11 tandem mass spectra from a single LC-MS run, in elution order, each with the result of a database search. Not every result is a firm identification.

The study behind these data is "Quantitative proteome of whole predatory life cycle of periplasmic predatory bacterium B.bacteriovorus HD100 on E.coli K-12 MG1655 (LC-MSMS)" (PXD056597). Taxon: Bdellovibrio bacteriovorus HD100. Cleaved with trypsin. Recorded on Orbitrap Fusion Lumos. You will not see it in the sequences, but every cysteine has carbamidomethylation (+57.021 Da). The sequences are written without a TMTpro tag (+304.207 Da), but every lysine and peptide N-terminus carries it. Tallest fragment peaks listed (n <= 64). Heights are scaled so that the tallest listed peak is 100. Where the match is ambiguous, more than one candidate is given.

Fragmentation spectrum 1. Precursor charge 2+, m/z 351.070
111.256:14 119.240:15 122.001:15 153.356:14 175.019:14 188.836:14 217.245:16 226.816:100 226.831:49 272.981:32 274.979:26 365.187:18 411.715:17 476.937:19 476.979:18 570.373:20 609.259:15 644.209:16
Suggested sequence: not identified
Observed mass: 700.125 Da

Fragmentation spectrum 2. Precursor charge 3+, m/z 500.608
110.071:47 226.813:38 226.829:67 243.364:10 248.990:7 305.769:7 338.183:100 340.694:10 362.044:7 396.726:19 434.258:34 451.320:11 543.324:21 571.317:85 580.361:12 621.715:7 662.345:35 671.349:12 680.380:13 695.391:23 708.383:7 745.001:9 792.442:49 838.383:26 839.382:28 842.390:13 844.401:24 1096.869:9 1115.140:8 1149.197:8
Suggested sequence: EHHPDEK
Confidence: 95%
Monoisotopic mass: 1498.8025 Da | Intensity explained: 43% | Observed mass: 1498.802 Da
Fragment annotation:
imm. H 110.071
y4^2+ 396.726
b1 434.258
y1 451.320
a2 543.324
b2 571.317
y2 580.361
a3 680.380
y3 695.391
b3 708.383
y4 792.442

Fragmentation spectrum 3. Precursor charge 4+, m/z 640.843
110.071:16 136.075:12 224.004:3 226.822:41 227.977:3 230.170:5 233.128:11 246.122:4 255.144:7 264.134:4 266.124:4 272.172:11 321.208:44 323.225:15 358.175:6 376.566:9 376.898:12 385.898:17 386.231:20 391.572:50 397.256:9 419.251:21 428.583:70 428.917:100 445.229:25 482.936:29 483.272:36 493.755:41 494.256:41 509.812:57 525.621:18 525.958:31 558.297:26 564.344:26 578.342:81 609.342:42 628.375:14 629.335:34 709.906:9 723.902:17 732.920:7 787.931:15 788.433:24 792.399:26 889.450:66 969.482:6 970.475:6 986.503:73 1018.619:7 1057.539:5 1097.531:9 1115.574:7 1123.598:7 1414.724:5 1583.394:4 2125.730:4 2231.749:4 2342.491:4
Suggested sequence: no peptide assigned
Observed mass: 2559.343 Da

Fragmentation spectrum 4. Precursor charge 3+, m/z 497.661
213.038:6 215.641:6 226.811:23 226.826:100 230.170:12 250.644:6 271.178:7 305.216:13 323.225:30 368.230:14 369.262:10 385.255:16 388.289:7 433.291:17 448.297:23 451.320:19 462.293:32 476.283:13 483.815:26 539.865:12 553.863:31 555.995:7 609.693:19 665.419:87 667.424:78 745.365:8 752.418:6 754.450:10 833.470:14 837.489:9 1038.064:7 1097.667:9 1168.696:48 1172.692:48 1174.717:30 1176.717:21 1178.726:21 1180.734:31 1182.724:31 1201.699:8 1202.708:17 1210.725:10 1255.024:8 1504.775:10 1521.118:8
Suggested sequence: KQQLPIR
Confidence: 35%
Observed mass: 1489.961 Da
Fragment annotation:
y2-17 271.178
whole tag 305.216
y3-17 368.230
b1^2+ 369.262
y3 385.255
b2^2+ 433.291
b4^2+ 553.863
y6 754.450

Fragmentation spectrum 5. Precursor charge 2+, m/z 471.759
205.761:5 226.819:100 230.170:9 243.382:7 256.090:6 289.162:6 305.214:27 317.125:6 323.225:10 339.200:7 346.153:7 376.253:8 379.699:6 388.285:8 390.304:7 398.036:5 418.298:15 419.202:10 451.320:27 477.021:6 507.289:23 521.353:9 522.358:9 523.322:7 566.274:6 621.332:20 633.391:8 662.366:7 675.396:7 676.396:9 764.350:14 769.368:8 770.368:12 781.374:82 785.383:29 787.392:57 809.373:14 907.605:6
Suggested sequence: no reliable match
Observed mass: 941.503 Da

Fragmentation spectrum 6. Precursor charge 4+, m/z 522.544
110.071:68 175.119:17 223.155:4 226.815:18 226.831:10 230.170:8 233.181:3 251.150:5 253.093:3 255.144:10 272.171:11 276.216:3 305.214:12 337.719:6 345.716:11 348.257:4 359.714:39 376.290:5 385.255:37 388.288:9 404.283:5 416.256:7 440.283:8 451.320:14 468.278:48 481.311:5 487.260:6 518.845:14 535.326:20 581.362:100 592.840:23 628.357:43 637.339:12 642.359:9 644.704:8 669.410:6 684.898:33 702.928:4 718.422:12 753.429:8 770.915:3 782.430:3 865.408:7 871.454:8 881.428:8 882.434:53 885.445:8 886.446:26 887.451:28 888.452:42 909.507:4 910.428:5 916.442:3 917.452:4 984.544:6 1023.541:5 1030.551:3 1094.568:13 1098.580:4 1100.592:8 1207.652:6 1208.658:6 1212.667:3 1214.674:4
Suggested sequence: no confident match
Observed mass: 2086.147 Da

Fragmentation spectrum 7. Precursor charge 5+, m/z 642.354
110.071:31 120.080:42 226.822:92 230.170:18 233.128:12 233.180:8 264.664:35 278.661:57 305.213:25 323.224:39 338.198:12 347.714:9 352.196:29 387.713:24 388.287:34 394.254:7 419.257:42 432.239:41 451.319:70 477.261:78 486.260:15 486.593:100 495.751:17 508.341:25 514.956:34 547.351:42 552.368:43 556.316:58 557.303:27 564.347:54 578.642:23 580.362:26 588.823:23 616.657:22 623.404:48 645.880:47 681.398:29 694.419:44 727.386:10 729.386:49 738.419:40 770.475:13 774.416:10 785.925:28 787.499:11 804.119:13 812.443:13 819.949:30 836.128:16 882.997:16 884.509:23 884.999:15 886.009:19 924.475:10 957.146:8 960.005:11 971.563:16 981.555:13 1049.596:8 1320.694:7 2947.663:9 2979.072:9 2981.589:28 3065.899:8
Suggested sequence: none found
Observed mass: 3206.734 Da

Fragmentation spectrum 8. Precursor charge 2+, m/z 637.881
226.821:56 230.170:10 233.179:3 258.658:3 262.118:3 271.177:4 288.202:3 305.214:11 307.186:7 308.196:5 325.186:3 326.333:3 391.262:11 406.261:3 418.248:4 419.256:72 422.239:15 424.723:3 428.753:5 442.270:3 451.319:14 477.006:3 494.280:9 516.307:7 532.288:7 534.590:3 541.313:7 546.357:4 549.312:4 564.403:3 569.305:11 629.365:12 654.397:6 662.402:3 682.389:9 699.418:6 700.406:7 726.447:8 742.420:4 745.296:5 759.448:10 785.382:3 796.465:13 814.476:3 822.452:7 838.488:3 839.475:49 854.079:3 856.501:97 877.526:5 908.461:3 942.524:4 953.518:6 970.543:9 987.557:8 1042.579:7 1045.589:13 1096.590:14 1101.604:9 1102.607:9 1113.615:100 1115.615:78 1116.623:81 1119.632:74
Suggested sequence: NPPLNFLR
Confidence: 80%
Observed mass: 1273.747 Da
Fragment annotation:
y2-17 271.177
y2 288.202
whole tag 305.214
int(PPL) 308.196
int(PLN) 325.186
a1 391.262
y3-17 418.248
b1 419.256
int(PPLN) 422.239
y7^2+ 428.753
b2 516.307
y4-17 532.288
y4 549.312
int(PPLNF) 569.305
p-17^2+ 629.365
y5 662.402
int(PPLNFL) 682.389
b4 726.447
y6-17 742.420
y6 759.448
y7-17 839.475
y7 856.501
b6 987.557

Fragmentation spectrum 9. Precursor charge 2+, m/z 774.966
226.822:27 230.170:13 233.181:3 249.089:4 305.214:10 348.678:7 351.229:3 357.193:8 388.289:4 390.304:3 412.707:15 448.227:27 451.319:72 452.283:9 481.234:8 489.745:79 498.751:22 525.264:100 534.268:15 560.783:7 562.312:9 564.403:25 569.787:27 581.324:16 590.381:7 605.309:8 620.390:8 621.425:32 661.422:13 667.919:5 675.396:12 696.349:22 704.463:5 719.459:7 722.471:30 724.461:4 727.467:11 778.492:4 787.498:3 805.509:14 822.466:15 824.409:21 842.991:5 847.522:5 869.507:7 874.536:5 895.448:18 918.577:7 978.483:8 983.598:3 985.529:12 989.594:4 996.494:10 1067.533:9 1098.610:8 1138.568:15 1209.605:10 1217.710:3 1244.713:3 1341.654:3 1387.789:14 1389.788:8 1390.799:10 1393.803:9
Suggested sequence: GAELFYLK
Confidence: 75%
Observed mass: 1547.917 Da
Fragment annotation:
whole tag 305.214
y1 451.319
b3 562.312
y2 564.403
b4 675.396
y3 727.467
b5 822.466
y4 874.536
b6 985.529
b7 1098.610
Probable co-eluting peptide: FEDQATAAAMLM(ox)TGIK/3 at m/z 774.75, with b2 581.324, y3 621.425, b3 696.349, y4 722.471, b4 824.409, y5 869.507, b5 895.448, b6 996.494, b7 1067.533, b8 1138.568, b9 1209.605

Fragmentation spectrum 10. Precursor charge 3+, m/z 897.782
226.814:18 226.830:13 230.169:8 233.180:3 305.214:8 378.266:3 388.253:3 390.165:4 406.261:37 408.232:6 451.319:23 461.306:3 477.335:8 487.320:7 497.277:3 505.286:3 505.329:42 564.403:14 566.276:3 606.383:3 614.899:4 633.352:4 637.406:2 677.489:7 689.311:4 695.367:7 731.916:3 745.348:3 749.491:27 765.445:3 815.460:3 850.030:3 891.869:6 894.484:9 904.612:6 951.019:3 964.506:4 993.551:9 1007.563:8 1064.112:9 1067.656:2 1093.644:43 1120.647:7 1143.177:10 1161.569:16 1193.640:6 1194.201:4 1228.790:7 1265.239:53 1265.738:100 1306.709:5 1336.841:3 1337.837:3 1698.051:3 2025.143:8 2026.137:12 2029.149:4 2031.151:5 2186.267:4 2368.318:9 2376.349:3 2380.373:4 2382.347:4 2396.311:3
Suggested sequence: not identified
Observed mass: 2690.324 Da
Several fragments fit a peptide of similar m/z: TVPYEVAEIRPQVGGIIIK/3 at m/z 897.54, with y1 451.319, b2 505.329, y2 564.403, y3 677.489, b4 765.445, b5 894.484, y6 904.612, b6 993.551, b8 1193.640, y9 1228.790, y13 1698.051

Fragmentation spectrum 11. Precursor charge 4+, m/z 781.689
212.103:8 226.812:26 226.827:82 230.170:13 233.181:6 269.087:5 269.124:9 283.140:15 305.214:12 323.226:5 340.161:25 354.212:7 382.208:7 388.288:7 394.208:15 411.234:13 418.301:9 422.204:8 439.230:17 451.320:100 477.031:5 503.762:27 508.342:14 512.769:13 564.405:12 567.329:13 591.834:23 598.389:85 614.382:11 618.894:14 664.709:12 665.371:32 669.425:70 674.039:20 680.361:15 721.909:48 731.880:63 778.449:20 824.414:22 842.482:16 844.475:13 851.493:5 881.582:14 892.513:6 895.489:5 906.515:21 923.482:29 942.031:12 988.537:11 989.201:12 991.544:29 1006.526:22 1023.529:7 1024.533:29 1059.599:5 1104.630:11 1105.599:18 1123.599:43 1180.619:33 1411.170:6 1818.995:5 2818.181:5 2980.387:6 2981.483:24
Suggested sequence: KDNTDFLLQQAHLFETYK
Confidence: 99%
Monoisotopic mass: 3122.7222 Da | Intensity explained: 28% | Observed mass: 3122.727 Da
Fragment annotation:
whole tag 305.214
y1 451.320
b5^2+ 591.834
y2 614.382
b6^2+ 665.371
b12^3+ 674.039
b7^2+ 721.909
b8^2+ 778.449
b9^2+ 842.482
y4 844.475
b10^2+ 906.515
b11^2+ 942.031
y5 991.544
y6 1104.630